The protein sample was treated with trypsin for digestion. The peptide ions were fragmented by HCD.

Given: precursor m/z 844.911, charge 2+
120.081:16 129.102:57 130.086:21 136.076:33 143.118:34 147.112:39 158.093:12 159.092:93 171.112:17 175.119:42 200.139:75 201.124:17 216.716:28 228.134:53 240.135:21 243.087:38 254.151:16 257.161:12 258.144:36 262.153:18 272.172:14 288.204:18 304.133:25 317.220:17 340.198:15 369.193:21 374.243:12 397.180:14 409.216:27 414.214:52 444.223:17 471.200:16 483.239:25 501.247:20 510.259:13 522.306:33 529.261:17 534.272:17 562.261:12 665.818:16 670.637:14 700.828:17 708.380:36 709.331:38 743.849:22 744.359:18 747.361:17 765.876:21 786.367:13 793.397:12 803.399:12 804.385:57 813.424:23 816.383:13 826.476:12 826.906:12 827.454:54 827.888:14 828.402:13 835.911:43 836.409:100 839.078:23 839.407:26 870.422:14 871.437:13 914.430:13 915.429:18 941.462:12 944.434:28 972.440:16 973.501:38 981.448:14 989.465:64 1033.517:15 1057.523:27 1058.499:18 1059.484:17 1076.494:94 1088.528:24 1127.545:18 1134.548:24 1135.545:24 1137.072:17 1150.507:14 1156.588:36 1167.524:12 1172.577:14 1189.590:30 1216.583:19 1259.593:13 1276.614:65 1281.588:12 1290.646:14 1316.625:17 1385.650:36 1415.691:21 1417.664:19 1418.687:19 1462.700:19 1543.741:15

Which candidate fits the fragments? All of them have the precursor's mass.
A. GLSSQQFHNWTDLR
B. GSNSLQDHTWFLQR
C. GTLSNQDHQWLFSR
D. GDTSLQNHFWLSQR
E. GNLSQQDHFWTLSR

Option C, GTLSNQDHQWLFSR. b and y ions matched to peaks: 8 for A, 1 for B, 14 for C, 3 for D and 3 for E.

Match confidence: 0.99
What each peak is:
| m/z | ion |
|---|---|
| 175.12 | y1 |
| 262.15 | y2 |
| 409.22 | y3 |
| 522.31 | y4 |
| 708.38 | y5 |
| 973.50 | y7 |
| 1088.53 | y8 |
| 1216.58 | y9 |
| 665.82 | y10(2+) |
| 1417.66 | y11 |
| 709.33 | y11(2+) |
| 765.88 | y12(2+) |
| 981.45 | b9 |
| 1167.52 | b10 |
| 158.09 | y1-17 |
| 700.83 | y11-17(2+) |
| 254.15 | b3-18 |
| 1150.51 | b10-17 |
| 835.91 | p-18(2+) |
| 836.41 | p-17(2+) |
| 534.27 | internal WLFS |
| 120.08 | imm F |
| 159.09 | imm W |